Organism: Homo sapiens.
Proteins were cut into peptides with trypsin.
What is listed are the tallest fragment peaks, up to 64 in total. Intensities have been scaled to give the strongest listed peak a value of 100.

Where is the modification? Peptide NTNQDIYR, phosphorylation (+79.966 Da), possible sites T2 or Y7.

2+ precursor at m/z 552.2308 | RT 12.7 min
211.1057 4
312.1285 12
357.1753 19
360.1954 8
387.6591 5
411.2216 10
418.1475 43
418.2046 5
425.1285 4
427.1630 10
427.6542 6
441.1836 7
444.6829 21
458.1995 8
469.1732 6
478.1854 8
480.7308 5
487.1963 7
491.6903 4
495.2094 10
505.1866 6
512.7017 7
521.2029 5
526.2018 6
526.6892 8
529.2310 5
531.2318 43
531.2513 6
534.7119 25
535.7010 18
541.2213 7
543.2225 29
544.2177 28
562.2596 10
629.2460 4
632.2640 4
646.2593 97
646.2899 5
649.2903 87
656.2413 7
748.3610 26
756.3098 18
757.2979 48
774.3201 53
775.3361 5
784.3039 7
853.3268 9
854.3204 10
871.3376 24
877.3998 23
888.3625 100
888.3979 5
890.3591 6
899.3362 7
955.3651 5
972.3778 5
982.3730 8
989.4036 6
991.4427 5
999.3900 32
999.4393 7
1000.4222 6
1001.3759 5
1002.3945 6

ion(s): y4 at 646.2593, y5 at 774.3201 and y6 at 888.3625 | fits: Y7 | does not fit: T2. The modified residue is Y7: NTNQDIY[Phospho]R.

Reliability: 0.99
Peak labels: 312.1285: b3-H2O | 357.1753: int(QDI) | 387.6591: y5++ | 418.1475: y2 | 444.6829: y6++ | 458.1995: b4 | 495.2094: y7++ | 531.2318: y3 | 543.2225: precursor-H2O++ | 646.2593: y4 | 756.3098: y5-H2O | 757.2979: y5-NH3 | 774.3201: y5 | 871.3376: y6-NH3 | 888.3625: y6 | 972.3778: y7-NH3 | 989.4036: y7